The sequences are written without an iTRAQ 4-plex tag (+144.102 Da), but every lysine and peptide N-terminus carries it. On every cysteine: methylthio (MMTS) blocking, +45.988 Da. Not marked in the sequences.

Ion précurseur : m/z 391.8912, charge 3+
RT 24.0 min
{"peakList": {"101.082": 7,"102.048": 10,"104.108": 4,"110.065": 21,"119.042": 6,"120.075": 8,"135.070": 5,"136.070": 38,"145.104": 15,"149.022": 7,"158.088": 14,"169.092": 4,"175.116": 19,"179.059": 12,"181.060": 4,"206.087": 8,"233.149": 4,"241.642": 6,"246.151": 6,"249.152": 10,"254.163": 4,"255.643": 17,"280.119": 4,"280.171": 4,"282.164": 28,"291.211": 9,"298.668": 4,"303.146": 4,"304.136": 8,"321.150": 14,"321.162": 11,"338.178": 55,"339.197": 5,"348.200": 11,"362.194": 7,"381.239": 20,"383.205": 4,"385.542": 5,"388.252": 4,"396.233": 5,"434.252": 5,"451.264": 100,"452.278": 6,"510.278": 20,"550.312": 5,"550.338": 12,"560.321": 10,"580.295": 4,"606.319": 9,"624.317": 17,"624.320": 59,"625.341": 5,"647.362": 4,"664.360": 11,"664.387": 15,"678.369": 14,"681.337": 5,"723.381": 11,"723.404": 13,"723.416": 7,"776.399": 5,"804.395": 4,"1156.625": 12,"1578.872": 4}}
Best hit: HVENVLYR
Probability correct: 99%
Other candidates: nothing close
Calculated monoisotopic mass: 1172.6424 Da
Precursor error: +8.0 ppm
Explained intensity: 50%
Backbone bonds with an ion: 7 of 7
Observed mass: 1172.652 Da
Residues the ladder does not order: none
Matched peaks:
y3 451.264
b4 624.320
y2 338.178
b1 282.164
b2 381.239
b3 510.278
y1 175.116
b3++ 255.643
y5 664.387
y4 550.338
b5 723.381
y2-NH3 321.162
b4-H2O 606.319
b5++ 362.194
y6-NH3 776.399
y5-NH3 647.362

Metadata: The sample comes from Arabidopsis thaliana. The protein sample was treated with trypsin for digestion. Spectra were acquired on TripleTOF 5600.